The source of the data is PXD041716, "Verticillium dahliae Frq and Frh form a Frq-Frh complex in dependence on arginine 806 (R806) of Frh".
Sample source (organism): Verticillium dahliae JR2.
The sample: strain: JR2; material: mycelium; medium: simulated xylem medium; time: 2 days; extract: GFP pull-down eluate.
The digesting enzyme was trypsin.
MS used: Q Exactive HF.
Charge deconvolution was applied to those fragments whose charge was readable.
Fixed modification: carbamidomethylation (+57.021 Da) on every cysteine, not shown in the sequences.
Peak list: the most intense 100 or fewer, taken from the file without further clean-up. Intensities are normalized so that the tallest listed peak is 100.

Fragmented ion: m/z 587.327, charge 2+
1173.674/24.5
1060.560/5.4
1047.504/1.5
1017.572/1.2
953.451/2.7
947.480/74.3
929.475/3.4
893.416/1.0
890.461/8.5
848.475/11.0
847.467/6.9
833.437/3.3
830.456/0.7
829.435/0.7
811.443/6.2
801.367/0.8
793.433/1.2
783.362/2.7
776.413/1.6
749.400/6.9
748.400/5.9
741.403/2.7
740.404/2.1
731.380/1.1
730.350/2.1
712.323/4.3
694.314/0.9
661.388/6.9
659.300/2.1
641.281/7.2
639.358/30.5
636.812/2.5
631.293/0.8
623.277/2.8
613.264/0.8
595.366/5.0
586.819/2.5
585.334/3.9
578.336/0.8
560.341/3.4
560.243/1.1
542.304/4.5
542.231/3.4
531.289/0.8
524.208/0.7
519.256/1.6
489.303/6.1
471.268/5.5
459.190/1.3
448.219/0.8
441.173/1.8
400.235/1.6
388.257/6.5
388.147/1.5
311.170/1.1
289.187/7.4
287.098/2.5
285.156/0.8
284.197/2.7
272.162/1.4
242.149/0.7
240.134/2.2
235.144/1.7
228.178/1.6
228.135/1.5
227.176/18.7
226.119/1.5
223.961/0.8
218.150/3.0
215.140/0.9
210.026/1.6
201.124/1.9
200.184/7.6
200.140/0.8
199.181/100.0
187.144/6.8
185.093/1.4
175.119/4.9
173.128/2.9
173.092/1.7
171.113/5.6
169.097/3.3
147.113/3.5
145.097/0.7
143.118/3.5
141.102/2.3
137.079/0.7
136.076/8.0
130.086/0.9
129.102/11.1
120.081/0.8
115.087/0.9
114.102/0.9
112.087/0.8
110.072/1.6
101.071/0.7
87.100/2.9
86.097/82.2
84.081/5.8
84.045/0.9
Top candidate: IIGGGDTATVAAK (secure, 99%)
Mods: none; Measured neutral mass: 1172.639 Da; Cleavage: one end was not made by the enzyme
Peak annotations: 199.18: a2; 86.10: imm(L/I); 947.48: y11; 227.18: b2; 129.10: y1-H2O; 890.46: y10; 200.18: a2 iso1; 289.19: y3; 661.39: y7; 388.26: y4; 489.30: y5; 84.08: imm(K-NH3); 171.11: internal IG; 1060.56: y12; 147.11: y1; 143.12: internal IG-CO; 560.34: y6; 929.48: y11-H2O; 833.44: y9; 218.15: y2; 87.10: imm(L/I) iso1; 284.20: b3; 287.10: internal GGGD; 201.12: y2-NH3; 173.09: internal TA; 228.18: b2 iso1; 776.41: y8; 228.14: internal IGG; 272.16: y3-NH3; 130.09: y1-NH3; 285.16: internal IGGG; 200.14: y2-H2O; 242.15: internal VAA; 145.10: internal TA-CO